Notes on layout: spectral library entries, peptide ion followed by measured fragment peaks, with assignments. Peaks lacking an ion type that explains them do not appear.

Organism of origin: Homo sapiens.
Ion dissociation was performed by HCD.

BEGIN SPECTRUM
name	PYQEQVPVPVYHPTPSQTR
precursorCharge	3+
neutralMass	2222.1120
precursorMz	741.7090
110.071=13 (imm(H))
136.076=13 (imm(Y))
169.134=6 (internal VP-CO)
175.119=6 (y1)
197.128=6 (internal VP)
228.134=5 (internal QV)
233.128=41 (a2)
258.108=8 (internal QE)
261.123=24 (b2)
389.181=31 (b3)
518.224=9 (b4)
588.308=10 (y5)
641.831=92 (y11 2+)
646.284=26 (b5)
728.318=7 (b6-NH3)
739.889=84 (y13 2+)
745.346=22 (b6)
768.400=9 (y7-H2O)
786.410=100 (y7)
789.425=42 (y14 2+)
917.965=9 (y16 2+)
923.464=11 (y8)
941.478=9 (b8)
1086.528=10 (y9)
1282.652=22 (y11)
END SPECTRUM
Reliability: confident

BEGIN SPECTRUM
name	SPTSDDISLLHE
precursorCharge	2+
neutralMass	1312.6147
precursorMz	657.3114
110.071=46 (imm(H))
157.097=75 (a2)
161.091=6 (internal TS-CO)
171.113=9 (internal PT-CO)
185.092=51 (b2)
189.087=8 (internal TS)
199.107=13 (internal PT)
251.150=9 (internal LH)
267.108=10 (y2-H2O)
268.129=11 (b3-H2O)
285.118=100 (y2)
286.139=12 (b3)
318.093=5 (internal SDD)
355.159=8 (b4-H2O)
373.172=4 (b4)
398.202=31 (y3)
419.139=7 (internal TSDD)
451.267=5 (internal SLLH)
470.187=9 (b5-H2O)
488.196=8 (b5)
511.286=15 (y4)
516.193=8 (internal PTSDD)
556.266=12 (y10-H2O 2+)
583.790=4 (b11 2+)
585.216=6 (b6-H2O)
598.318=48 (y5)
603.224=13 (b6)
604.789=5 (y11-H2O 2+)
613.797=49 (y11 2+)
648.307=14 (parent-H2O 2+)
698.299=6 (b7-H2O)
711.402=20 (y6)
716.310=6 (b7)
785.331=5 (b8-H2O)
826.429=22 (y7)
916.424=5 (b9)
941.455=33 (y8)
1010.482=7 (y9-H2O)
1011.490=10 (b10-H2O)
1028.487=61 (y9)
1111.518=8 (y10-H2O)
1129.534=59 (y10)
END SPECTRUM
Reliability: confident

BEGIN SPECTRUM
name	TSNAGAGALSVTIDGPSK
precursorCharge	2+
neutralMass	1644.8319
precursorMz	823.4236
129.102=6 (y1-H2O)
147.112=5 (y1)
155.080=4 (internal GP)
158.092=7 (internal NA-CO)
161.091=6 (a2)
186.087=19 (internal NA)
189.087=8 (b2)
202.082=6 (internal SN)
243.108=8 (internal NAG)
273.118=5 (internal SNA)
285.118=11 (b3-H2O)
303.129=25 (b3)
314.144=5 (internal NAGA)
331.196=7 (y3)
346.171=7 (a4)
356.154=6 (b4-H2O)
374.165=19 (b4)
388.218=51 (y4)
413.174=9 (b5-H2O)
431.186=8 (b5)
484.212=10 (b6-H2O)
485.193=12 (b6-NH3)
502.222=10 (b6)
503.244=25 (y5)
541.232=4 (b7-H2O)
542.220=6 (b7-NH3)
612.271=8 (b8-H2O)
613.253=7 (b8-NH3)
616.327=13 (y6)
630.284=8 (b8)
717.375=31 (y7)
725.353=5 (b9-H2O)
726.338=6 (b9-NH3)
743.362=5 (b9)
814.914=7 (parent-NH3 2+)
816.442=18 (y8)
885.464=4 (y9-H2O)
903.475=53 (y9)
1016.559=60 (y10)
1087.597=22 (y11)
1126.600=6 (y12-H2O)
1144.617=100 (y12)
1215.657=30 (y13)
1272.677=69 (y14)
1343.713=21 (y15)
END SPECTRUM
Reliability: confident